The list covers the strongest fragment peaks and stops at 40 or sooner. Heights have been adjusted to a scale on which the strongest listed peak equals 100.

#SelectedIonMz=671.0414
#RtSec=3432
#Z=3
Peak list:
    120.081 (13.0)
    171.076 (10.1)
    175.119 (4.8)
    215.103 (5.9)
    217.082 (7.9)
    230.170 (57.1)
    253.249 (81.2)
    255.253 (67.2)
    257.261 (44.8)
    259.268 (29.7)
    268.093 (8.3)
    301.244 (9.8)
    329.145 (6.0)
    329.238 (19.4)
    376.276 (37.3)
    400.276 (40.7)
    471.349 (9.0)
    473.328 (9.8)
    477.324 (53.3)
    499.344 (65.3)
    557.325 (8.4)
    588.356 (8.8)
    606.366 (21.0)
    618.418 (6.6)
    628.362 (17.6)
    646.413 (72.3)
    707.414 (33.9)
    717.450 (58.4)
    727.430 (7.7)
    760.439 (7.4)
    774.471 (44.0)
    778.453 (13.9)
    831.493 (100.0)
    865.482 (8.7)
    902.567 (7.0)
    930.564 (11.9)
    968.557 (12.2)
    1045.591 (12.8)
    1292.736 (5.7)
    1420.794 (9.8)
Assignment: [TMT6plex]-VAVFAGGVDTSATETK[TMT6plex], confident, 99%
Mods: a TMT 6/10/11-plex tag on the N-terminus and a TMT 6/10/11-plex tag on K16 | Chemical formula: C83[13C]8H149N19[15N]2O29 | Error: -0.8 ppm | Matched intensity: 70% | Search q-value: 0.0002 | Neutral mass: 2010.102 Da | Stretches of unproven order: none
Fragment ions: y1 (376.276) | y2 (477.324) | y3 (606.366) | y4 (707.414) | y5 (778.453) | y6 (865.482) | b1 (329.238) | b2 (400.276) | b3 (499.344) | b4 (646.413) | b5 (717.450) | b6 (774.471) | b7 (831.493) | b8 (930.564) | b9 (1045.591) | y3-H2O (588.356) | y5-H2O (760.439) | a1 (301.244) | a3 (471.349) | a4 (618.418) | a8 (902.567) | VD internal (215.103) | DT internal (217.082) | GGVD internal (329.145) | imm(F) (120.081) | intact tag (230.170)

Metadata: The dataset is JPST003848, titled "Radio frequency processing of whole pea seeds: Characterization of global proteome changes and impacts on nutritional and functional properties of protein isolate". Material from Lathyrus oleraceus subsp. oleraceus was analysed. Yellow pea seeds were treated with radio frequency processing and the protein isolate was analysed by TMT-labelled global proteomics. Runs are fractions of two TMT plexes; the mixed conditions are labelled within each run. Sample details: material: seed protein isolate. Enzymatic digestion was performed using trypsin. For these measurements the instrument was Q Exactive.